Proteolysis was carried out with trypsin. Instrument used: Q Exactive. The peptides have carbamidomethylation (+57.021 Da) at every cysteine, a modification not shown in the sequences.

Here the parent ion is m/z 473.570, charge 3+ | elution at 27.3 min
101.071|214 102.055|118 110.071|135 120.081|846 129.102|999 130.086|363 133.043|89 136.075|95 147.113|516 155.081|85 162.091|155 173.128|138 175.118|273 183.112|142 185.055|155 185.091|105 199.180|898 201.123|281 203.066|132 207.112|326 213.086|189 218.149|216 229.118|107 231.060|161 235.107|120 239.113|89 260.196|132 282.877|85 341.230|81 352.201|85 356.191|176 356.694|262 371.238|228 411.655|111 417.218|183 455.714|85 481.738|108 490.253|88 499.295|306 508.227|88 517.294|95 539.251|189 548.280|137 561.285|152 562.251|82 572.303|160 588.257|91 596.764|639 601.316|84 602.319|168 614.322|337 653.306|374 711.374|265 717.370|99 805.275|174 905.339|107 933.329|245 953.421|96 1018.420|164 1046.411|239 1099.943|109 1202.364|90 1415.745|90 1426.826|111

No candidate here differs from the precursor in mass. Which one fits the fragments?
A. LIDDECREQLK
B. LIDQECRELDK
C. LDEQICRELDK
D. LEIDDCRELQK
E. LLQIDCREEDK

Candidate A. For the b and y ions, the match counts are 8 for A, 4 for B, 3 for C, 4 for D and 3 for E.

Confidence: secure, 99%
Peak assignments:
ion	m/z
y1-H2O	129.102
a2	199.180
y9++	596.764
y1	147.113
y10++	653.306
y1-NH3	130.086
imm Q	101.071
y8++	539.251
y6++	417.218
y2	260.196
imm E	102.055
y7++	481.738
y4	517.294
y9-NH3++	588.257
imm C(cam)	133.043